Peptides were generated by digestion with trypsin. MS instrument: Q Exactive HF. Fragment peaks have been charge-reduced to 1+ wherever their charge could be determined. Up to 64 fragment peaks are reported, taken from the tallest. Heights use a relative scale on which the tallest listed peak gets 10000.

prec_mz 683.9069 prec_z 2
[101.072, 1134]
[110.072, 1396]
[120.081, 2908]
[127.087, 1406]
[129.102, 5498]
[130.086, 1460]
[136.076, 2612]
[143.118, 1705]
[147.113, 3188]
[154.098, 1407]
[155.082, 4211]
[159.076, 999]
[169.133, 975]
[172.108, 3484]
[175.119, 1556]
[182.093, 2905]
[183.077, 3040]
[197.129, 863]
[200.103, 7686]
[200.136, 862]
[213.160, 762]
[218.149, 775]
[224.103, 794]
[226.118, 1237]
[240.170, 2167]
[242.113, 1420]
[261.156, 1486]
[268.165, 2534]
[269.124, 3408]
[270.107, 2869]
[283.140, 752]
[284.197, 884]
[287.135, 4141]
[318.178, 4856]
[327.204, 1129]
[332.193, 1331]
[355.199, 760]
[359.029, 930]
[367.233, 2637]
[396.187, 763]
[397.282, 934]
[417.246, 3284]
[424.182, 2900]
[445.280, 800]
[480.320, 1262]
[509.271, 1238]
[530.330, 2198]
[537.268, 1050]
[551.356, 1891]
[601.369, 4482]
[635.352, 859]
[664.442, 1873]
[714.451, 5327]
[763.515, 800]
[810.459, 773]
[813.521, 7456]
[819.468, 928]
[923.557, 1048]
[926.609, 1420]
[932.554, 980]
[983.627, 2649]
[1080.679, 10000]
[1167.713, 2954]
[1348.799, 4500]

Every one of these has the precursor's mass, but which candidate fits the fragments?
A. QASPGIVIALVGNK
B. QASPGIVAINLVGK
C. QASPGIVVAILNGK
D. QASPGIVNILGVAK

A; QASPGIVIALVGNK. Counting the matched b and y ions gives 14 for A, 10 for B, 10 for C and 10 for D.

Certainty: firm, 99%
Peak annotations: 1080.679 [y11]; 200.103 [b2]; 813.521 [y8]; 129.102 [y1-18]; 714.451 [y7]; 318.178 [y3]; 601.369 [y6]; 155.082 [internal PG]; 287.135 [b3]; 172.108 [a2]; 269.124 [b3-18]; 417.246 [y4]; 147.113 [y1]; 183.077 [b2-17]; 1167.713 [y12]; 182.093 [b2-18]; 424.182 [b5-17]; 270.107 [b3-17]; 983.627 [y10]; 367.233 [internal PGIV]; 268.165 [internal PGI]; 530.330 [y5]; 551.356 [internal PGIVIA]; 261.156 [y2]; 130.086 [y1-17]; 242.113 [internal SPG]; 926.609 [y9]; 127.087 [internal PG-28]; 480.320 [internal PGIVI]; 101.072 [a1]; 537.268 [b6-17]; 159.076 [internal AS]; 932.554 [b10-18]; 397.282 [internal IVIA]; 819.468 [b9-18]; 284.197 [internal VIA]; 635.352 [b7-18]; 224.103 [internal SPG-18]; 213.160 [internal IV]; 355.199 [internal SPGI]